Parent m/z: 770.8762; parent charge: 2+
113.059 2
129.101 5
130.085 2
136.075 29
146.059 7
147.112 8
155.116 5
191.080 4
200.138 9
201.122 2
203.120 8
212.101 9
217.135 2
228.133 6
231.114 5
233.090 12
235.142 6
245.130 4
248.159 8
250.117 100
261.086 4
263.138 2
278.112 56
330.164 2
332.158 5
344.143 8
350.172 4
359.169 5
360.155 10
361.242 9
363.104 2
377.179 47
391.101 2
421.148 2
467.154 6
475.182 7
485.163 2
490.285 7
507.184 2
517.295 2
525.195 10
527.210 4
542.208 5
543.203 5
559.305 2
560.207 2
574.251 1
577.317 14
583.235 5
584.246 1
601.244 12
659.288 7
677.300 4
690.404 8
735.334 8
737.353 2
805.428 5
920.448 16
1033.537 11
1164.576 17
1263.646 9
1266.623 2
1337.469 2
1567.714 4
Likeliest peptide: NYVMIDDISELTK [99%]
Formula: C67H109N15O24S; Calculated monoisotopic mass: 1539.7491 Da; Error: -7.3 ppm; Matched intensity: 73%; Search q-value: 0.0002; Observed mass: 1539.738 Da
Annotation:
- 129.101: y1-H2O
- 130.085: y1-NH3
- 136.075: imm. Y
- 147.112: y1
- 201.122: IS internal
- 203.120: VM-CO internal
- 217.135: MI-CO internal
- 231.114: VM internal
- 235.142: YV-CO internal
- 245.130: MI internal
- 248.159: y2
- 250.117: a2
- 261.086: b2-NH3
- 263.138: YV internal
- 278.112: b2
- 330.164: ISE internal
- 344.143: IDD internal
- 359.169: b3-H2O
- 360.155: b3-NH3
- 361.242: y3
- 377.179: b3
- 475.182: MIDD internal
- 490.285: y4
- 559.305: y5-H2O
- 577.317: y5
- 690.404: y6
- 805.428: y7
- 920.448: y8
- 1033.537: y9
- 1164.576: y10
- 1263.646: y11

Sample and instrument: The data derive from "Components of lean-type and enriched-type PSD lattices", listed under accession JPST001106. Experimental condition: organism: Rattus norvegicus. Digestion: trypsin. The fragmentation method was HCD, and the measurements were made on Q Exactive.